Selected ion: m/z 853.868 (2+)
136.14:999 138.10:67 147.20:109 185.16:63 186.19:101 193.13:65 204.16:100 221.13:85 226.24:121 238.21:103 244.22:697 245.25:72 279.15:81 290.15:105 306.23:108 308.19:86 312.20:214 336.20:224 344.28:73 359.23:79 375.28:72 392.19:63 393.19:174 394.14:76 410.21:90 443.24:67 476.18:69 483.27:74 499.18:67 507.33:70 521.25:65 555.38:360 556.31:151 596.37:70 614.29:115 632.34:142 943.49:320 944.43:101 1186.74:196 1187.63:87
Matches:
- DGYGQPDGGSSMPVDPK 0.90
Chemical formula: C71H107N19O28S; Calculated mass: 1705.7254 Da; Intensity explained: 57%; Bonds covered: 7 of 16; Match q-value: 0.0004; Order not fixed by the main ion series: D1-Y3, P6-M12, P13-V14
Peaks accounted for: 136.14 = imm. Y; 147.20 = y1; 226.24 = y2-H2O; 244.22 = y2; 308.19 = a3; 336.20 = b3; 359.23 = y3; 375.28 = b4-H2O; 393.19 = b4; 521.25 = b5; 555.38 = y5; 556.31 = y5+i; 1186.74 = y12; 1187.63 = y12+i

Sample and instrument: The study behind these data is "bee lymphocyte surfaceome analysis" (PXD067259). Material from Apis mellifera was analysed. Conditions of this sample: material: hemocytes; extract: cell-surface tryptic shaving peptides. Proteins were proteolysed with trypsin. The peptide ions were fragmented by HCD; the mass spectrometer was Orbitrap Exploris 240. The fragment scans are low resolution (about ±0.5 m/z).